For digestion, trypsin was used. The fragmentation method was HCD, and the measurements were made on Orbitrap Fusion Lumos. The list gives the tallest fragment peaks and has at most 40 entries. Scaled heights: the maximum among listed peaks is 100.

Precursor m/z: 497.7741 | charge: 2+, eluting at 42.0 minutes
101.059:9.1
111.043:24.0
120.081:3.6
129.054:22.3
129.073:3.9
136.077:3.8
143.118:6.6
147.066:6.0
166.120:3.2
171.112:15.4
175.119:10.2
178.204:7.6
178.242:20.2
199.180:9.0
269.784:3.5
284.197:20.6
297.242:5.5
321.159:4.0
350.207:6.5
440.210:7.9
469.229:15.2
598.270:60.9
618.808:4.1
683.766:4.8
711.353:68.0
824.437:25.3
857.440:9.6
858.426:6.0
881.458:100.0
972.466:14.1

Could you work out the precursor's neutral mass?
It is 993.534 Da, since (m/z − 1.00728) × 2 gives that value.

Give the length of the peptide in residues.
8 residues long.

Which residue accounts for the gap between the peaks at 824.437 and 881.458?
The gap amounts to 57.021; the matching residue is glycine (G) at residue mass 57.021.

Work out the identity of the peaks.
175.119,y1 +R
469.229,y3 +MY
598.270,y4 +E
711.353,y5 +I
824.437,y6 +L
881.458,y7 +G
171.112,b2 +IG
284.197,b3 +L
321.159,y2-NH3
143.118,a2
136.077,imm(Y)

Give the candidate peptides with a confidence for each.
{"IGLIEMYR": 0.99}